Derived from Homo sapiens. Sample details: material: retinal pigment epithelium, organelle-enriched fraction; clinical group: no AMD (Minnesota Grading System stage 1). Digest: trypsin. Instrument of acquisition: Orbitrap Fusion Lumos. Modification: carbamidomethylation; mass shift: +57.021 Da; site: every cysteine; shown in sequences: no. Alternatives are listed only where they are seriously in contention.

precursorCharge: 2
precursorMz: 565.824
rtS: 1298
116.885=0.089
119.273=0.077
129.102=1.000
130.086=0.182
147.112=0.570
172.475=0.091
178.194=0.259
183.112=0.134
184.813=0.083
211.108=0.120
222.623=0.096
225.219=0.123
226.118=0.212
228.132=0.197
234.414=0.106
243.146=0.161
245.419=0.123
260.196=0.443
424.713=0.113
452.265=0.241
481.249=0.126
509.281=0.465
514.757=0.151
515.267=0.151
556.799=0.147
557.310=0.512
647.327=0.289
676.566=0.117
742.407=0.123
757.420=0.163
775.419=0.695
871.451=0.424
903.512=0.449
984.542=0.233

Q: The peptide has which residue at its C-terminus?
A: Lysine, i.e. K.

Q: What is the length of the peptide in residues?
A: Number of residues: 9.

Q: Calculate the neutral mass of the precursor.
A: 1129.633 Da, where the mass equals 2 times (m/z − 1.00728).

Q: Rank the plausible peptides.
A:
* LNKKEEELK 99%

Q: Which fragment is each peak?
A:
y1 147.112
y2 260.196
y5 647.327
y6 775.419
y7 903.512
y7²⁺ 452.265
y8²⁺ 509.281
b2 228.132
b6 742.407
b7 871.451
b8 984.542
y1-H2O 129.102
y1-NH3 130.086
b2-NH3 211.108
prec-NH3²⁺ 557.310
int. NK 243.146

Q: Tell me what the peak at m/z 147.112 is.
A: Ion: y1. m/z: 147.112. Corresponds to the last residue (K), charge 1+.